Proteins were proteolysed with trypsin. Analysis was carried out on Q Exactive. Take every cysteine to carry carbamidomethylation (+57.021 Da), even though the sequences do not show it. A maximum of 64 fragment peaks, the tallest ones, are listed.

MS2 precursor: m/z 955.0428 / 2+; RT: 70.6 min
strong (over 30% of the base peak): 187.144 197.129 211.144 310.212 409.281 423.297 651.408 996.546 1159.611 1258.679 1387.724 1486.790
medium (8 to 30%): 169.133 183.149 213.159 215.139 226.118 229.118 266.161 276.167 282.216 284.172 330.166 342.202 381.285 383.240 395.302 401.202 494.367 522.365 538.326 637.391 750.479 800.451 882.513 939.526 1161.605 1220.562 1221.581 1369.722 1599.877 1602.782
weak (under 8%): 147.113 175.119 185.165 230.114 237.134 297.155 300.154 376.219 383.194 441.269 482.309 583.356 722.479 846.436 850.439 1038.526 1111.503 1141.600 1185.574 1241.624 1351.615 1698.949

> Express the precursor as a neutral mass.
The neutral mass is 1908.071 Da, from (m/z − 1.00728) × 2.

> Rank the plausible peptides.
LPVIVEVYGGPTTTVVHK
Confidence in the match: 99%

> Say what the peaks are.
  147.113 y1
  169.133 int(PV-CO)
  183.149 a2
  185.165 int(VI-CO)
  197.129 int(PV)
  211.144 b2
  213.159 int(VI)
  229.118 int(VE)
  237.134 int(VH)
  266.161 y2-H2O
  282.216 a3
  284.172 y2
  300.154 int(PTT)
  310.212 b3
  342.202 int(IVE)
  383.240 y3
  395.302 a4
  401.202 int(PTTT)
  409.281 int(PVIV)
  423.297 b4
  441.269 int(VIVE)
  482.309 y4
  494.367 a5
  522.365 b5
  538.326 int(PVIVE)
  583.356 y5
  637.391 int(PVIVEV)
  651.408 b6
  722.479 a7
  750.479 b7
  939.526 y9
  996.546 y10
  1141.600 y11-H2O
  1159.611 y11
  1258.679 y12
  1369.722 y13-H2O
  1387.724 y13
  1486.790 y14
  1599.877 y15
  1698.949 y16

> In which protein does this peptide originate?
Peptidase, S9B (Dipeptidyl peptidase IV) subfamily (MXAN_6038, Q1CZK0), residues 511 to 528.

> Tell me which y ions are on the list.
y1, y2, y3, y4, y5, y9, y10, y11, y12, y13, y14, y15 and y16.